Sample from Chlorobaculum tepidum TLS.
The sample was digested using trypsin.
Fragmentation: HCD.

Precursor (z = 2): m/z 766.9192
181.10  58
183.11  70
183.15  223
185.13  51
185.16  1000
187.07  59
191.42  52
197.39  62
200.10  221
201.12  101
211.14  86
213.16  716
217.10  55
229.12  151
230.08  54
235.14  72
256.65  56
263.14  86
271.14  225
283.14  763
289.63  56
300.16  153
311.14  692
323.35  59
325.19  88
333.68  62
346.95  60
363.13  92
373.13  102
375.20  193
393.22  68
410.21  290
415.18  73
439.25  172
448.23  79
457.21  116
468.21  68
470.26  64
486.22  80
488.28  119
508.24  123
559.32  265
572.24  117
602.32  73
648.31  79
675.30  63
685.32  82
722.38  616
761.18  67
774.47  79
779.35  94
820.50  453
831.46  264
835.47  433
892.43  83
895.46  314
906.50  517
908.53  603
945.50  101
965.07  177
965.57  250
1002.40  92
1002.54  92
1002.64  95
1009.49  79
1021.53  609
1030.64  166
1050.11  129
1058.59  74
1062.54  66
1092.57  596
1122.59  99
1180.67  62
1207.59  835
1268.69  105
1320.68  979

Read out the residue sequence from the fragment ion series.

Precursor m/z = 766.9192, charge = 2+, neutral mass = 1531.824 Da.

y series, read from the C-terminus, starting from water plus a proton (19.018):
y? 375.20: +356.18 = an open gap
y? 488.28: +113.08 = L/I
y? 559.32: +71.04 = A
y? 722.38: +163.06 = Y
y? 835.47: +113.09 = L/I
y? 906.50: +71.03 = A
y? 1021.53: +115.03 = D
y? 1092.57: +71.04 = A
y? 1207.59: +115.02 = D
y? 1320.68: +113.09 = L/I
Difference between MH+ and the last y ion: 212.15 = a gap (could be L/I + V, in either order)

From these steps alone: [212.15]LDADALYAL[356.18]. Read L as L or I.

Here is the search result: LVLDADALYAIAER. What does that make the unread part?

LV accounts for the 212.15 gap (calc. 212.152).
AER accounts for the 356.18 gap (calc. 356.181).
Its calculated mass is 1531.825 Da, and the precursor gives 1531.824.

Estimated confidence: 0.99
What each peak is:
| m/z | ion |
|---|---|
| 375.20 | y3 |
| 488.28 | y4 |
| 559.32 | y5 |
| 722.38 | y6 |
| 835.47 | y7 |
| 906.50 | y8 |
| 1021.53 | y9 |
| 1092.57 | y10 |
| 1207.59 | y11 |
| 1320.68 | y12 |
| 213.16 | b2 |
| 185.16 | a2 |
| 185.13 | internal-AL |
| 187.07 | internal-DA |
| 201.12 | internal-LD-28 |
| 229.12 | internal-LD |
| 300.16 | internal-LDA |
| 373.13 | internal-DADA |
| 415.18 | internal-LDAD |
Probable co-eluting peptide: FYVLNPIIDYM(ox)K, charge 2, m/z 766.40; its peaks: b2 311.14, b3 410.21, y3 457.21, y4 572.24, y5 685.32, y7 895.46, y9 1122.59